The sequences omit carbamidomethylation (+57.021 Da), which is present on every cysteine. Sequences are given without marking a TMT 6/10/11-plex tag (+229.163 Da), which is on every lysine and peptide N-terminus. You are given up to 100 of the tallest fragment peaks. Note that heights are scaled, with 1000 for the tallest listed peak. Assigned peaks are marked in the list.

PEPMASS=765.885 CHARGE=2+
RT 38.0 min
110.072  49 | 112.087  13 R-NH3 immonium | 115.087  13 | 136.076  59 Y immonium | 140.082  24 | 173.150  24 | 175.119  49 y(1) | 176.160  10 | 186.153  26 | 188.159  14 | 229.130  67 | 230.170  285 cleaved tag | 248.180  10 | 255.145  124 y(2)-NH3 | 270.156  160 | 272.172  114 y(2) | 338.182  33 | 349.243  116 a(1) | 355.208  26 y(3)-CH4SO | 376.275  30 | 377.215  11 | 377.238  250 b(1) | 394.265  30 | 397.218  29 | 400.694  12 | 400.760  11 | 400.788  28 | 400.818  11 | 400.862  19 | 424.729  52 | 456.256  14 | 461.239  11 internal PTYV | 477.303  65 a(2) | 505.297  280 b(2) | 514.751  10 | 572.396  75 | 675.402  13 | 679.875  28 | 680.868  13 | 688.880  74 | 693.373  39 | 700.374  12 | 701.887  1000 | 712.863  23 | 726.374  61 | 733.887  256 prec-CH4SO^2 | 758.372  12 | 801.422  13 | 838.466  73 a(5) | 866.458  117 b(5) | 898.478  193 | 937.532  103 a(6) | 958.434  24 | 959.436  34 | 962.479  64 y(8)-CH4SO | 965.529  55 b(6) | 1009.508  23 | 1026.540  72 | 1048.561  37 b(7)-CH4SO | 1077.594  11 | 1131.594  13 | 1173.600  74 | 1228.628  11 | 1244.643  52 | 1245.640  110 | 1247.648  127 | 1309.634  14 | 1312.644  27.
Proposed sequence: FQPTYVM(ox)M(ox)PR
Chance of being right: 0.99
Alternatives: none
Modified residues: oxidation on M7 and oxidation on M8
Chemical formula: C66[13C]4H108N15[15N]O18S2
Monoisotopic mass: 1529.7573 Da
Intensity explained: 43%
Bonds covered: 6 of 9
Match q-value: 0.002
Residues whose order the peaks leave open: P3-Y5

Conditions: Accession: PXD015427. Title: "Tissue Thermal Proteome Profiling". The analysed material came from Rattus norvegicus. Heated tissue or blood lysates processed with modified SP3, trypsin digestion, TMT10 labelling; shotgun LC-MS/MS on Q Exactive and Orbitrap Fusion Lumos. The peptides come from proteins digested with trypsin. For these spectra the fragmentation method was HCD.